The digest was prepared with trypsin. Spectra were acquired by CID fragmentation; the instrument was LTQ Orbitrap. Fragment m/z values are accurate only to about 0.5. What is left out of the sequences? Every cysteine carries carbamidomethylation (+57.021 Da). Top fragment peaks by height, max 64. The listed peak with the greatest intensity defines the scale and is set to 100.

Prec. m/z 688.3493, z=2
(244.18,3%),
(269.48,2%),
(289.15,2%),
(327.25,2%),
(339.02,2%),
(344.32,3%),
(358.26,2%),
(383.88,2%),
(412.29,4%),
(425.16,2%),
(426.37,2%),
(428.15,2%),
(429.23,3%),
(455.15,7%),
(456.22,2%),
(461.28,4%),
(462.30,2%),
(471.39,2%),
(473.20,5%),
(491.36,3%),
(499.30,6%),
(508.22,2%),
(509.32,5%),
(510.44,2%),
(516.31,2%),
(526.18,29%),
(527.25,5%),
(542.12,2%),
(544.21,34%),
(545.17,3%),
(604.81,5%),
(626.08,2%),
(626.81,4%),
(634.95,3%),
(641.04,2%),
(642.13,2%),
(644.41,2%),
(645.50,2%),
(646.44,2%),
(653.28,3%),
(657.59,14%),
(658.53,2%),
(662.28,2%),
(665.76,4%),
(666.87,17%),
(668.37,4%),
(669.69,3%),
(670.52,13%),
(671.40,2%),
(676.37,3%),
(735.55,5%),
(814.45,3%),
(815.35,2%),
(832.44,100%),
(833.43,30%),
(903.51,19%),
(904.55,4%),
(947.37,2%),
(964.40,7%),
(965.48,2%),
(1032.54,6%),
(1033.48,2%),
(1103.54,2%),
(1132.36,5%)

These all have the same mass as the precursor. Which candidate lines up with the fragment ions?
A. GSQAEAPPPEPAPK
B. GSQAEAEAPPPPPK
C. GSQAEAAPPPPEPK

Best fit: A

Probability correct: 99%
Identified fragments: 244.18 = y2, 412.29 = y4, 735.55 = y7, 832.44 = y8, 903.51 = y9, 1032.54 = y10, 473.20 = b5, 544.21 = b6, 964.40 = b10, 814.45 = y8-18, 455.15 = b5-18, 526.18 = b6-18, 545.17 = b6+i, 833.43 = y8+i, 904.55 = y9+i, 965.48 = b10+i